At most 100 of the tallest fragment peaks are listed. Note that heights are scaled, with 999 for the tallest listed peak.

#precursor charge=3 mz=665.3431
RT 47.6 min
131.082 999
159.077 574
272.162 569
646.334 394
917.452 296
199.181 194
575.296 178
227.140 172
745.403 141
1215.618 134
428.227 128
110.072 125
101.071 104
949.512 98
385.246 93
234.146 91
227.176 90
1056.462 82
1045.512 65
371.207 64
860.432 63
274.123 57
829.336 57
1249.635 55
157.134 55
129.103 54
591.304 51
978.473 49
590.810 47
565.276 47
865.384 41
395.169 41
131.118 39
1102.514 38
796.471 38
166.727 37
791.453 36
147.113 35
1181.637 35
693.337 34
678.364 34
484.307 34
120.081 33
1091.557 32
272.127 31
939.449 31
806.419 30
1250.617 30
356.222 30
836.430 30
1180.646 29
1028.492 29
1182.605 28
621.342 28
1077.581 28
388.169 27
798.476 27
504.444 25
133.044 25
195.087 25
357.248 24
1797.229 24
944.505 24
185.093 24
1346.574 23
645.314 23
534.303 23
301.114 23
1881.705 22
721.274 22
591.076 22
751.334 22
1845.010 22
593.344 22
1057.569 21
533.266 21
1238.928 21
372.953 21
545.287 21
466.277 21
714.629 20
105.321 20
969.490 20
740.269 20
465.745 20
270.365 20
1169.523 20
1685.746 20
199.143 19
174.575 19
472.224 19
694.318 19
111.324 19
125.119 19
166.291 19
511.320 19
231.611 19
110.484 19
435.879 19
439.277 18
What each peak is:
- 147.113: y1 +K
- 234.146: y2 +S
- 371.207: y3 +H
- 428.227: y4 +G
- 575.296: y5 +F
- 646.334: y6 +A
- 745.403: y7 +V
- 860.432: y8 +D
- 917.452: y9 +G
- 1045.512: y10 +Q
- 1215.618: y12 +GL
- 159.077: b2 +SA
- 272.162: b3 +L
- 385.246: b4 +L
- 836.430: b8
- 949.512: b9 +L
- 1077.581: b10 +Q
- 129.103: y1-H2O
- 1028.492: y10-NH3
- 131.082: a2
- 195.087: internal-HG
- 199.181: internal-LL-CO
- 227.176: internal-LL
- 272.127: internal-GDV
- 301.114: internal-QGD
- 356.222: internal-LLE
- 395.169: internal-EQH
- 101.071: imm(Q)
- 110.072: imm(H)
- 120.081: imm(F)
Proposed peptides: {"SALLEQHGLQGDVAFGHSK": "near certain"}
Formula: C87H136N26O28; Monoisotopic mass: 1993.0017 Da; Bond coverage: 15 of 18; Observed mass: 1993.007 Da; Residues the ladder does not order: S1-A2, E5-H7

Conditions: Biological source: Homo sapiens. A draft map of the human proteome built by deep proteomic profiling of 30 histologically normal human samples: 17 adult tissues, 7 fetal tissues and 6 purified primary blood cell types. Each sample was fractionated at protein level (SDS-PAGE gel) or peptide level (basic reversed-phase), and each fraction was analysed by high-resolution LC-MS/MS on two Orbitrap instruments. Experimental condition: clinical group: histologically normal; time: adult; material: CD8+ T cells; extract: basic reversed-phase peptide fractionation; method: basic reversed-phase fractionation, LTQ Orbitrap Velos; fraction: 18. For these spectra the fragmentation method was HCD.